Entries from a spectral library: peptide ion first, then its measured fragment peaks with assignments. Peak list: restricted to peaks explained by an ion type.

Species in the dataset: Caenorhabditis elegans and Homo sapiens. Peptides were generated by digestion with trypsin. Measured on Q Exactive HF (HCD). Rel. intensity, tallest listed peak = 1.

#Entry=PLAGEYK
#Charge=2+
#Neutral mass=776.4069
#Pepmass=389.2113
Ion m/z	rel. int.	assignment
70.066	0.81	immonium P
84.045	0.11	immonium E-H2O
84.081	0.23	immonium K-NH3
86.097	1.00	immonium L/I
101.071	0.06	int AG-CO
102.055	0.08	immonium E
129.066	0.05	int AG
129.102	0.39	y_1-H2O
130.086	0.23	y_1-NH3
136.076	0.17	immonium Y
147.113	0.50	y_1
159.076	0.03	int GE-CO
183.149	0.44	a_2
185.129	0.05	int LA
187.072	0.04	int GE
211.144	0.12	b_2
242.150	0.05	int LAG
258.109	0.13	int AGE
310.177	0.24	y_2
496.240	0.07	y_4
567.279	0.20	y_5
680.363	0.12	y_6
Match confidence: 98%

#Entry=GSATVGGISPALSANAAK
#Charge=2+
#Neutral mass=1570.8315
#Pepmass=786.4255
Ion m/z	rel. int.	assignment
129.102	0.67	y_1-H2O
130.087	0.30	y_1-NH3
145.061	0.16	b_2
147.113	0.60	y_1
198.087	0.32	b_3-H2O
201.123	0.45	y_2-NH3
216.098	0.22	b_3
218.150	0.35	y_2
228.135	0.27	int GGI
299.135	1.00	b_4-H2O
315.167	0.29	int TVGG
317.145	0.26	b_4
329.184	0.18	int ATVG
398.204	0.23	b_5-H2O
561.301	0.40	y_6
674.384	0.19	y_7
842.476	0.55	y_9
929.512	0.84	y_10
1099.615	0.27	y_12
1156.635	0.92	y_13
1255.698	0.15	y_14
Match confidence: 98%

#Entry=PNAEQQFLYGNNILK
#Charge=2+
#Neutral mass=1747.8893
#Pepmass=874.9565
Ion m/z	rel. int.	assignment
129.103	0.37	y_1-H2O
130.087	0.23	y_1-NH3
136.076	0.55	immonium Y
147.113	0.47	y_1
184.108	0.16	a_2
186.088	0.16	int NA
212.103	1.00	b_2
228.134	0.11	int NI
255.145	0.11	a_3
260.197	0.34	y_2
283.141	0.71	b_3
384.186	0.18	a_4
395.157	0.14	b_4-NH3
399.199	0.11	int GNNI
412.183	0.45	b_4
522.233	0.11	b_5-H2O
540.242	0.22	b_5
668.301	0.16	b_6
815.371	0.16	b_7
821.454	0.44	y_7
1081.607	0.31	y_9
1192.634	0.14	y_10-NH3
Match confidence: 99%

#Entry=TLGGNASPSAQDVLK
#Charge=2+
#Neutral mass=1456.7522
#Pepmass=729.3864
Ion m/z	rel. int.	assignment
101.072	0.07	immonium Q
115.051	0.03	int GG
129.102	0.03	y_1-H2O
130.086	0.04	y_1-NH3
147.113	0.08	y_1
172.071	0.03	int GN
186.086	0.02	int NA
187.144	1.00	a_2
215.139	0.25	b_2
229.094	0.13	int GGN
243.109	0.03	int GNA
254.150	0.03	b_3-H2O
260.198	0.07	y_2
272.161	0.04	b_3
300.129	0.09	int GGNA
329.183	0.03	b_4
342.179	0.03	int LGGN
343.162	0.04	int QDV
359.265	0.04	y_3
384.187	0.05	int PSAQ
425.216	0.03	b_5-H2O
426.199	0.12	b_5-NH3
429.240	0.05	y_8^2
474.291	0.07	y_4
496.250	0.04	b_6-H2O
497.236	0.05	b_6-NH3
499.212	0.13	int PSAQD
514.261	0.04	b_6
598.286	0.08	int PSAQDV
602.349	0.04	y_5
673.393	0.06	y_6
760.426	0.05	y_7
857.475	0.63	y_8
944.508	0.26	y_9
1015.548	0.12	y_10
1129.576	0.04	y_11
1186.600	0.05	y_12
1226.596	0.03	y_13-NH3
1243.630	0.21	y_13
Match confidence: 99%